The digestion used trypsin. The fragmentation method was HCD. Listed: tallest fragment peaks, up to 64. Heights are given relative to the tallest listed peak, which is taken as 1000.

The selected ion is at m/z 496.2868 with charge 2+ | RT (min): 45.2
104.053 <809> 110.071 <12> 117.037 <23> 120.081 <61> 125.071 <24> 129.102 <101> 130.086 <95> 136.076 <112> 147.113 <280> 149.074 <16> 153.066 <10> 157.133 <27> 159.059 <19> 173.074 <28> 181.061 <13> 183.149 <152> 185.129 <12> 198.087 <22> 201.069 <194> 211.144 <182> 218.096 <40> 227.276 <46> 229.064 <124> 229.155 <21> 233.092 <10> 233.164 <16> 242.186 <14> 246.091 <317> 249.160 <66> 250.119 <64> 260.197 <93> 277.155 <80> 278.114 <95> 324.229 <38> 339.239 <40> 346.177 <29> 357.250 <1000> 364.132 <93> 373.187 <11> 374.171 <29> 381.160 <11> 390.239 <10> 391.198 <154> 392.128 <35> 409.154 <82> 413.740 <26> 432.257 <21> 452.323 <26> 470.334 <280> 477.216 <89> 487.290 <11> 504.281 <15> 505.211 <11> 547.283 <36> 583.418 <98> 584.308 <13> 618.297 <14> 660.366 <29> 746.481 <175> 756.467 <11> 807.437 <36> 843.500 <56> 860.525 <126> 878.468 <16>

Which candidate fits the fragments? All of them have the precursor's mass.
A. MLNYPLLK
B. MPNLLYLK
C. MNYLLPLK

Choice C, MNYLLPLK. Per candidate, the matched b and y ions number 4 for A, 3 for B and 9 for C.

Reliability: 99%
Assigned peaks:
357.250	y3
104.053	M immonium
246.091	b2
470.334	y4
147.113	y1
211.144	int(LP)
746.481	y6
391.198	int(NYL)
183.149	int(LP-CO)
860.525	y7
229.064	b2-NH3
136.076	Y immonium
129.102	y1-H2O
583.418	y5
278.114	int(NY)
130.086	y1-NH3
260.197	y2
409.154	b3
277.155	int(YL)
249.160	int(YL-CO)
250.119	int(NY-CO)
843.500	y7-NH3
218.096	a2
339.239	y3-H2O
324.229	int(LLP)
392.128	b3-NH3
452.323	y4-H2O
504.281	int(NYLL)
242.186	y2-H2O
618.297	b5-NH3
381.160	a3
487.290	int(YLLP)
505.211	b4-NH3
390.239	int(YLL)